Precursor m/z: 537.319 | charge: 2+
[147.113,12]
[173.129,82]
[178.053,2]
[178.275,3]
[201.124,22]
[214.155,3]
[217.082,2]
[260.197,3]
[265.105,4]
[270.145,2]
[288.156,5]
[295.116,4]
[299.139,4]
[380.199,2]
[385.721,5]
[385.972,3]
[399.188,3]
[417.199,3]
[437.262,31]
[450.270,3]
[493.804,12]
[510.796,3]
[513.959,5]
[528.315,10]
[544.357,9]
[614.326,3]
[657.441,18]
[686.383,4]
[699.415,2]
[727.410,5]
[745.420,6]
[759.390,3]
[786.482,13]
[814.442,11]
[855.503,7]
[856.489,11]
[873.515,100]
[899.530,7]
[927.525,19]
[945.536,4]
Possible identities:
#1 SLSEIRQLK (confidence 99%)
Modified residues: none | Elemental formula: C46H84N14O15 | Calculated monoisotopic mass: 1072.6241 Da | Explained intensity: 86% | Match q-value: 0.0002 | Protein's organism: Homo sapiens
What each peak is:
873.515	y7
173.129	a2
437.262	y7++
201.124	b2
927.525	b8
657.441	y5
786.482	y6
493.804	y8++
147.113	y1
814.442	b7
856.489	y7-NH3
528.315	p-H2O++
544.357	y4
855.503	y7-H2O
899.530	a8
288.156	b3
686.383	b6
399.188	b4-H2O
417.199	b4
260.197	y2
270.145	b3-H2O
217.082	internal SE

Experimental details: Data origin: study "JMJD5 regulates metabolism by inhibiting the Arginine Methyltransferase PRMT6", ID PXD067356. The study covers Homo sapiens and Mus musculus. Recorded for this sample: genotype: JMJD5 wild type. The proteins underwent trypsin digestion. Instrument: Orbitrap Fusion Lumos, HCD.